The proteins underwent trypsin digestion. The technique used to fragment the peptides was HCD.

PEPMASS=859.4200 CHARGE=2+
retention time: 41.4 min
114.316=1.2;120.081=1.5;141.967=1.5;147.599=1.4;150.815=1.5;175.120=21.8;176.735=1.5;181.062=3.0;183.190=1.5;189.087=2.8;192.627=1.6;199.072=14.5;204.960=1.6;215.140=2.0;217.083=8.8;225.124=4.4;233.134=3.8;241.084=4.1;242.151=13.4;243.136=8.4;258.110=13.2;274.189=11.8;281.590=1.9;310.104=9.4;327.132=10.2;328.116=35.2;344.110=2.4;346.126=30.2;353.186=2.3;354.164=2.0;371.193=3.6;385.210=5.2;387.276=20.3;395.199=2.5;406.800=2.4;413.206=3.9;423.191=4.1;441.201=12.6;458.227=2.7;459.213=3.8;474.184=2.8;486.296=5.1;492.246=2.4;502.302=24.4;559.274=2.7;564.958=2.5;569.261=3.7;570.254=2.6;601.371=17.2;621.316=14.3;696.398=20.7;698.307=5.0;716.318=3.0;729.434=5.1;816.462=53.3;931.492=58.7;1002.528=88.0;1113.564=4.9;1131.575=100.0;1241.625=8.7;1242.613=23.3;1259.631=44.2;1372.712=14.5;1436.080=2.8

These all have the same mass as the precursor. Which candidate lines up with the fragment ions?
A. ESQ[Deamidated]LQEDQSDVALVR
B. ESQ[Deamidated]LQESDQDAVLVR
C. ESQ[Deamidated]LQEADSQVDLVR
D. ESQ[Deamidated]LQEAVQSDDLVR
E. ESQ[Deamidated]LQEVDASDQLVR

Option C. b and y ions matched: 11 for A, 11 for B, 16 for C, 13 for D and 11 for E.

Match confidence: almost certain
Assignments:
175.120	y(1)
274.189	y(2)
387.276	y(3)
502.302	y(4)
601.371	y(5)
729.434	y(6)
816.462	y(7)
931.492	y(8)
1002.528	y(9)
1131.575	y(10)
1259.631	y(11)
1372.712	y(12)
217.083	b(2)
346.126	b(3)
459.213	b(4)
716.318	b(6)
1113.564	y(10)-H2O
1241.625	y(11)-H2O
1242.613	y(11)-NH3
621.316	y(11)-H2O(2+)
199.072	b(2)-H2O
328.116	b(3)-H2O
441.201	b(4)-H2O
569.261	b(5)-H2O
698.307	b(6)-H2O
189.087	a(2)
215.140	int(Q[Deamidated]L-CO)
242.151	int(LQ)
243.136	int(Q[Deamidated]L)
258.110	int(QE)
371.193	int(Q[Deamidated]LQ)
458.227	int(SQ[Deamidated]LQ)